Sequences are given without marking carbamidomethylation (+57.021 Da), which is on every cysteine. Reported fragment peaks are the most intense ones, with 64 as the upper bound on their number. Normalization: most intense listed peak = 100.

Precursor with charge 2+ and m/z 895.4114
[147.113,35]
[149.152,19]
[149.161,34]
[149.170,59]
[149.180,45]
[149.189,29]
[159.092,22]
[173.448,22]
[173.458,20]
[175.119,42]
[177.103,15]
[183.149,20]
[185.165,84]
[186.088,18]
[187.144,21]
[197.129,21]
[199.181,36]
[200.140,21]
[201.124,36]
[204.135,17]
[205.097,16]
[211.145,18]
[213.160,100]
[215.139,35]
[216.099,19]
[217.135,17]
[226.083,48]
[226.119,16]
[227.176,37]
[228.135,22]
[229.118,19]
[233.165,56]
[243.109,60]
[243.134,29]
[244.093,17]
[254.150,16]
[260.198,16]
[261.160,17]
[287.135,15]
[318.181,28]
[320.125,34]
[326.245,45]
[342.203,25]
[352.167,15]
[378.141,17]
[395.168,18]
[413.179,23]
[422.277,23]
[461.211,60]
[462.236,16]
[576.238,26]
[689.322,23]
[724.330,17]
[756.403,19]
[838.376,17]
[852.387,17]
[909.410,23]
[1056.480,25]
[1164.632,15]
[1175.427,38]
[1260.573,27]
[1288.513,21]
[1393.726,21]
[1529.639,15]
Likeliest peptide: NQSTVGFFANFDWEK, 0.99
Elemental formula: C83H112N20O25 | Calculated mass: 1788.8107 Da | Error: -1.4 ppm | Share of listed intensity explained: 17% | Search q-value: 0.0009 | Source protein: Glucokinase (HMPREF0397_1096, D5RD11) | Organism: Fusobacterium nucleatum | Precursor neutral mass: 1788.808 Da
Marked peaks: y1 +K 147.113, y3 +WE 462.236, y5 +FD 724.330, y6 +N 838.376, y7 +A 909.410, y8 +F 1056.480, y10 +GF 1260.573, b2 +NQ 243.109, b2-NH3 226.083, b4-H2O 413.179, Imm-W 159.092

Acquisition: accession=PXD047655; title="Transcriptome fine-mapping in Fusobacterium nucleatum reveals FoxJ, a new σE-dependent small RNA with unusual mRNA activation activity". Species sampled: Fusobacterium nucleatum subsp. nucleatum ATCC 23726. Cleaved with trypsin. These are HCD spectra acquired on Orbitrap Fusion.